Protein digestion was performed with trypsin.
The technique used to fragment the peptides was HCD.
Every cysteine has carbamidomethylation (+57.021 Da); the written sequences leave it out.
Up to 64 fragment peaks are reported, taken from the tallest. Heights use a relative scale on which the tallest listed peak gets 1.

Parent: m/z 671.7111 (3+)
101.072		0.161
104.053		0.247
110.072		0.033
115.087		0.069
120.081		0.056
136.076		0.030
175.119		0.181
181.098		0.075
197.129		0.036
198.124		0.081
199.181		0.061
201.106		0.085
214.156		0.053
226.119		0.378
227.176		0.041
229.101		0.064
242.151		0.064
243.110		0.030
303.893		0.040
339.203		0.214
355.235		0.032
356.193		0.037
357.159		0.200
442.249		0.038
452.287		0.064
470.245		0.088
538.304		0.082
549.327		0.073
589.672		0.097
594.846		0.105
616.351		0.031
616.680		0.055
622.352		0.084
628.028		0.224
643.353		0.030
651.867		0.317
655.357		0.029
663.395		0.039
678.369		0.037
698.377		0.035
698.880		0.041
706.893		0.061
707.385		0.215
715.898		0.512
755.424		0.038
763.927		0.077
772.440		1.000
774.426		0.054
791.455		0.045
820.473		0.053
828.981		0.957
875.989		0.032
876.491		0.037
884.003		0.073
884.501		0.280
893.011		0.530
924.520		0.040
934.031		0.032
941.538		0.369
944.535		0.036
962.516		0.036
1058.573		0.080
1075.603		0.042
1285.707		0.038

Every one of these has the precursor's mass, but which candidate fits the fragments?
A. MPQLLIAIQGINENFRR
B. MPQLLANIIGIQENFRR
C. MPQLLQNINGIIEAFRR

C fits best. Matched b and y ion counts: 9 for A, 10 for B and 16 for C.

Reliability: 0.99
Labelled peaks: 101.072 -> immonium Q | 104.053 -> immonium M | 120.081 -> immonium F | 175.119 -> y1 | 198.124 -> internal PQ-CO | 199.181 -> internal LL-CO | 201.106 -> a2 | 214.156 -> internal QL-CO | 226.119 -> internal PQ | 227.176 -> internal LL | 229.101 -> b2 | 242.151 -> internal QL | 243.110 -> internal QN | 339.203 -> internal PQL | 355.235 -> internal QLL | 356.193 -> internal LQN | 357.159 -> b3 | 442.249 -> a4 | 452.287 -> internal PQLL | 470.245 -> b4 | 538.304 -> y9^2 | 549.327 -> y4 | 594.846 -> y10^2 | 628.028 -> y16^3 | 643.353 -> y11-NH3^2 | 651.867 -> y11^2 | 678.369 -> y5 | 706.893 -> y12-H2O^2 | 707.385 -> y12-NH3^2 | 715.898 -> y12^2 | 763.927 -> y13-NH3^2 | 772.440 -> y13^2 | 774.426 -> y6-NH3 | 791.455 -> y6 | 820.473 -> y14-NH3^2 | 828.981 -> y14^2 | 884.003 -> y15-H2O^2 | 884.501 -> y15-NH3^2 | 893.011 -> y15^2 | 941.538 -> y16^2 | 944.535 -> y8-NH3 | 1058.573 -> y9-NH3 | 1075.603 -> y9 | 1285.707 -> y11-NH3